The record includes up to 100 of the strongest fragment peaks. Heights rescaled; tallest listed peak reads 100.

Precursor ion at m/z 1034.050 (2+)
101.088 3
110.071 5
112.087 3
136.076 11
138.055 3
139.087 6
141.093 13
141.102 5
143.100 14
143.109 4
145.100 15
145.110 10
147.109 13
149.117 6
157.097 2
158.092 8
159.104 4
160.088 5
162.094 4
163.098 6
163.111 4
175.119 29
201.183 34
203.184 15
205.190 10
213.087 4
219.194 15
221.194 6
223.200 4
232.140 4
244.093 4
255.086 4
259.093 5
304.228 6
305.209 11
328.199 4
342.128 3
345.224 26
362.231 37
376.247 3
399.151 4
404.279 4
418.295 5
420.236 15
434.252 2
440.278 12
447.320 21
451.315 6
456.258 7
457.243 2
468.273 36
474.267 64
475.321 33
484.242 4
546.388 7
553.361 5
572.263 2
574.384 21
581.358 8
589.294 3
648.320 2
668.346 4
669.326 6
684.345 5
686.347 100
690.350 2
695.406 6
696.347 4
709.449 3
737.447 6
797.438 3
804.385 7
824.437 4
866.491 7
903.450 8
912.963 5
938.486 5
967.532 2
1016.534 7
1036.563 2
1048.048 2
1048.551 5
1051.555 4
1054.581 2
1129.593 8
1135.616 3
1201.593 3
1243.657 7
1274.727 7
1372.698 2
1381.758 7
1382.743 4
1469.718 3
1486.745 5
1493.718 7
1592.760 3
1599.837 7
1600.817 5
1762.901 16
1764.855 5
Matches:
  [iTRAQ8plex]-YINENLIVNTDELGR, 99%
Species: Homo sapiens
Measured neutral mass: 2066.085 Da
Residues the ladder does not order: none
Marked peaks: 474.267 is y4, 468.273 is b1, 175.119 is y1, 345.224 is y3, 440.278 is a1, 305.209 is intact tag, 136.076 is imm. Y, 581.358 is b2, 158.092 is y1-NH3, 903.450 is y8, 1016.534 is y9, 804.385 is y7, 1243.657 is y11, 1599.837 is y14, 456.258 is y4-H2O, 695.406 is b3, 938.486 is b5, 1486.745 is y13, 553.361 is a2, 824.437 is b4, 1051.555 is b6, 232.140 is y2, 328.199 is y3-NH3, 589.294 is y5, 112.087 is imm. R-NH3, 1469.718 is y13-NH3, 457.243 is y4-NH3, 572.263 is y5-NH3, 1372.698 is y12, 690.350 is y6

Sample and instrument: Species: Homo sapiens. The sample: material: uterosacral ligament connective tissue. The digestion used trypsin. Tandem mass spectra were obtained on Q Exactive.